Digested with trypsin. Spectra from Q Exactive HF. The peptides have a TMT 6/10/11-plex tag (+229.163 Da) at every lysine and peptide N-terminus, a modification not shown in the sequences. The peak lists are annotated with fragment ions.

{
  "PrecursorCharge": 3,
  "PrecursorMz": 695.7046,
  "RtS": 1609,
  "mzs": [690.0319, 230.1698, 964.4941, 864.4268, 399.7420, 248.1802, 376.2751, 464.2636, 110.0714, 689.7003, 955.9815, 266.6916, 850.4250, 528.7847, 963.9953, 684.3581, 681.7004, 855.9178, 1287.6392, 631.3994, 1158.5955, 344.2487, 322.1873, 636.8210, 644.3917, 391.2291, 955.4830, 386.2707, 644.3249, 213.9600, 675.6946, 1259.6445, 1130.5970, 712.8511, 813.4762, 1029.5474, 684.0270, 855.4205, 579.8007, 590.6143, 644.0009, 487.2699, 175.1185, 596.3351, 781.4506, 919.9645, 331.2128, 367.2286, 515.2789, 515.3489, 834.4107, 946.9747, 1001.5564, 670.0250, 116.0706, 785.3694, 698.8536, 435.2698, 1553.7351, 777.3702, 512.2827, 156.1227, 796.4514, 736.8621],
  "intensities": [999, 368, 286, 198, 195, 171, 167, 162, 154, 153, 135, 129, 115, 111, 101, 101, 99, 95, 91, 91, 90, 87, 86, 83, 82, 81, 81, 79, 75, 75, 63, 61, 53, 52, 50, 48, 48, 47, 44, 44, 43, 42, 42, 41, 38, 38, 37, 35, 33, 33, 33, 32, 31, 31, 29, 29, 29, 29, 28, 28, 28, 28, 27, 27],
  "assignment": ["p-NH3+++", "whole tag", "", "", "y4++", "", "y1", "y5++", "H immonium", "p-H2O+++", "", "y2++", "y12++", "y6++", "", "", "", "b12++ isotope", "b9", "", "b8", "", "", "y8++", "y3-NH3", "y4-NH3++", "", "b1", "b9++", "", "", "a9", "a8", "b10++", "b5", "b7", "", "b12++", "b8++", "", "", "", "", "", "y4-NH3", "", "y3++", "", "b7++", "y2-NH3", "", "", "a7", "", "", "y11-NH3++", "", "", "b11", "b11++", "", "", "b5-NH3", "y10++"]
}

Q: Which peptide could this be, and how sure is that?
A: RLNAESEEEHERK, 99%

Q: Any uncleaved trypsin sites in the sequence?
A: 2 altogether: after R1 and R12.

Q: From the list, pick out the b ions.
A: b1, b5, b7, b8, b9, b10, b11 and b12.

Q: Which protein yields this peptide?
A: Myomesin 2 (MYOM2, F7AS17), residues 74 to 86.